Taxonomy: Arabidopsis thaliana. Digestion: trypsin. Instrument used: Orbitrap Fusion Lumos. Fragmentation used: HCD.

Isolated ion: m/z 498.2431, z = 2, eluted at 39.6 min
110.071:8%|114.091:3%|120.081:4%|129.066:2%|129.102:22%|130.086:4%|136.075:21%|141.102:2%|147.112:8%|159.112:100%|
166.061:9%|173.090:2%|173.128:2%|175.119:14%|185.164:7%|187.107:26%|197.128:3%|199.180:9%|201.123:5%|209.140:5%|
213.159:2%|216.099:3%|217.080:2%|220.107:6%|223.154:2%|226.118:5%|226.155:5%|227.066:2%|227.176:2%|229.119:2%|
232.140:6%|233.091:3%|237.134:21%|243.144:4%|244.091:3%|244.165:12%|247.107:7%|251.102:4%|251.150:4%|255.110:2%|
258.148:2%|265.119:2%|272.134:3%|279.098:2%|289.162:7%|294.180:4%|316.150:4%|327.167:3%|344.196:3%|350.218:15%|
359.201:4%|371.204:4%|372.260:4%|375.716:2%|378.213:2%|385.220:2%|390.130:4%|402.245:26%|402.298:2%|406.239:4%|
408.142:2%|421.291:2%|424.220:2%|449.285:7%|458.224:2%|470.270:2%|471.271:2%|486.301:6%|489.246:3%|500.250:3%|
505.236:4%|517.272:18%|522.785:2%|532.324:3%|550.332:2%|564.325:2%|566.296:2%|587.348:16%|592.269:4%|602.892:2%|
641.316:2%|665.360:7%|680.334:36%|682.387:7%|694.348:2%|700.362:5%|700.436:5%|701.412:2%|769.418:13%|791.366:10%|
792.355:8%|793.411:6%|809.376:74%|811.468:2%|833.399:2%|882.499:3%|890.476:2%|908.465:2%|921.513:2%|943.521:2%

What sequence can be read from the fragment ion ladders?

The uncharged mass of the precursor at m/z 498.2431 (2+) is 994.472 Da.

Stepping through the y ions from the C-terminus, beginning from water plus a proton (19.018):
y1 175.119: +156.101 = R
y2 289.162: +114.043 = N
y3 402.245: +113.083 = L/I
y4 517.272: +115.027 = D
y5 680.334: +163.062 = Y
y6 809.376: +129.042 = E
Mass difference, last y ion to MH+: 186.10 = a gap consistent with S + V

The b series goes from the N-terminus, and its starting value is a proton (1.007):
b2 187.107: +186.100 = a gap consistent with S + V
b3 316.150: +129.043 = E

So far the sequence reads {186.100}EYDLNR, with masses in place of the unread parts. Each L may be isoleucine.

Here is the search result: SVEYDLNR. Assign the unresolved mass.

186.100: SV, 186.100 by calculation
Peptide mass: 994.472 Da (calculated).

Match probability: 0.99
Annotated peaks: y1+ (175.119); y2+ (289.162); y3+ (402.245); y4+ (517.272); y5+ (680.334); y6+ (809.376); b2+ (187.107); b3+ (316.150); y2-NH3+ (272.134); y3-NH3+ (385.220); y4-NH3+ (500.250); y6-H2O+ (791.366); y6-NH3+ (792.355); a2+ (159.112); VE-CO internal (201.123); VE internal (229.119); YD-CO internal (251.102); YD internal (279.098); EYD-H2O internal (390.130); EYD internal (408.142); Y immonium (136.075)
Likely co-fragmented peptide: VHLVTDQLTNKPK (3+, m/z 498.29): y1+ (147.112); b2+ (237.134); y2+ (244.165); b3+ (350.218); y3+ (372.260); b4+ (449.285); y4+ (486.301); b5+ (550.332); y5+ (587.348); b6+ (665.360); y6+ (700.436); y8+ (943.521)